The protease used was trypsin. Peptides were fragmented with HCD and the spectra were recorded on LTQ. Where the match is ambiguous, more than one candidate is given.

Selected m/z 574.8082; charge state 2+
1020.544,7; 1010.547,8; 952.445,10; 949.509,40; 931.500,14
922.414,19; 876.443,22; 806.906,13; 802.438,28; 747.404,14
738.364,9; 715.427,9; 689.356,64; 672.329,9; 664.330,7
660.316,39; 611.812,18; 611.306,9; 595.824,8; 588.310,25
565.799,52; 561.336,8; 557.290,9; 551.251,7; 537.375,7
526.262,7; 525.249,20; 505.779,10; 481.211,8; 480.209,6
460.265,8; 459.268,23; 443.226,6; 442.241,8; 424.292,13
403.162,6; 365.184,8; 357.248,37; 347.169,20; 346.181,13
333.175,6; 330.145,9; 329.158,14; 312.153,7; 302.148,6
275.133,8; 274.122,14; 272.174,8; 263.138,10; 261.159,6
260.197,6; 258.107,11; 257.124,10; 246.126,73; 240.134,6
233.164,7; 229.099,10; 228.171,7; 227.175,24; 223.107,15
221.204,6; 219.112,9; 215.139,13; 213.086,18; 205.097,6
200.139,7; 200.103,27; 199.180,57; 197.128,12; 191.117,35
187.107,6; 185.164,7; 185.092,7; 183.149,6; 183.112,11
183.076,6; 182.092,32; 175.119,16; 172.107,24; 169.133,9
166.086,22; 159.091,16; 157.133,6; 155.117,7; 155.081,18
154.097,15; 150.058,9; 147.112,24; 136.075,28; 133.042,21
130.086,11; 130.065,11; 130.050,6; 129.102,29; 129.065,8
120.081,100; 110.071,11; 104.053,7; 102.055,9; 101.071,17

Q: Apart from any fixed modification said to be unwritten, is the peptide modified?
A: None to report.

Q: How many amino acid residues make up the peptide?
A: 10 residues long.

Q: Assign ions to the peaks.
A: 175.12 = y1, 346.18 = y3, 459.27 = y4, 588.31 = y5, 689.36 = y6, 802.44 = y7, 949.51 = y8, 1020.54 = y9, 200.10 = b2, 347.17 = b3, 931.50 = y8-H2O, 182.09 = b2-H2O, 183.08 = b2-NH3, 329.16 = b3-H2O, 330.15 = b3-NH3, 442.24 = b4-H2O, 443.23 = b4-NH3, 672.33 = b6-H2O, 101.07 = a1, 172.11 = a2, 565.80 = precursor-H2O^2+, 102.06 = imm E, 120.08 = imm F

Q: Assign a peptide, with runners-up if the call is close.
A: QAFLTELGNR (0.99)

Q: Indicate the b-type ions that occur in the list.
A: b2 and b3.

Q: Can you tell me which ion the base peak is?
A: Ion: imm F. m/z: 120.081. Corresponds to the immonium ion of phenylalanine.

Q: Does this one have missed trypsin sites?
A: Missed sites: 0.

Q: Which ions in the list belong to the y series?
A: y1, y3, y4, y5, y6, y7, y8 and y9.